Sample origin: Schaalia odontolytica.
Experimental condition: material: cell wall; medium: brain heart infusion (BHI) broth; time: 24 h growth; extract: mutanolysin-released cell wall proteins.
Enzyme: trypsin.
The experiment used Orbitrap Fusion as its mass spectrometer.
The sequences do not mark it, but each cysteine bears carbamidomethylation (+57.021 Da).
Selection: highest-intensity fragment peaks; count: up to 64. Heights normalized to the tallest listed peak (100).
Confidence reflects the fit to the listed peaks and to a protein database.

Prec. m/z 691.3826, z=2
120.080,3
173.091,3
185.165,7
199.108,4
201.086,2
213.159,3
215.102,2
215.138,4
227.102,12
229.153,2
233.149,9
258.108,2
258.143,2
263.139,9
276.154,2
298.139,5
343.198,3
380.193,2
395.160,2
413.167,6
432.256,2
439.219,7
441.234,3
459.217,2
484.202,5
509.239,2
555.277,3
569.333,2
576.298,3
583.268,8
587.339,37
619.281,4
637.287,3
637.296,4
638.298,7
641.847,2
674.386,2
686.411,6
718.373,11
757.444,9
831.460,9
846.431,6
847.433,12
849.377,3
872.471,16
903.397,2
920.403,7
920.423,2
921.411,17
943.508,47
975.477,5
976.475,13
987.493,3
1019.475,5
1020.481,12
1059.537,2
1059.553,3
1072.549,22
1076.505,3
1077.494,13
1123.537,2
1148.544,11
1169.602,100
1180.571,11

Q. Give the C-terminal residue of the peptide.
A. Lysine (K).

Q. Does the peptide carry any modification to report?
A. No, there is none to report.

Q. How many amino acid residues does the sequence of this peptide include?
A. 13 residues.

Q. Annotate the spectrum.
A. 1169.602 = y11, 943.508 = y9, 587.339 = y5, 1072.549 = y10, 872.471 = y8, 227.102 = int PE, 757.444 = y7, 583.268 = int PEADAV, 185.165 = a2, 686.411 = y6, 413.167 = int PEAD, 298.139 = int PEA, 484.202 = int PEADA, 215.138 = int TI, 199.108 = int PT, 441.234 = int PTIE, 576.298 = y11-H2O 2+, 173.091 = int EA-CO, 213.159 = b2, 258.108 = int ADA, 641.847 = y12 2+, 276.154 = y2, 201.086 = int EA, 569.333 = y5-H2O, 258.143 = y2-H2O

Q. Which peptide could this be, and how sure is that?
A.
1. VLPEADAVPTIEK [99%]

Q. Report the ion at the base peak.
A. The peak at m/z 1169.602 comes from y11, that is, the last 11 residues (PEADAVPTIEK), charge 1+.

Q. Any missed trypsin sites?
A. Zero missed sites.

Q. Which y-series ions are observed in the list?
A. y2, y5, y6, y7, y8, y9, y10, y11 and y12.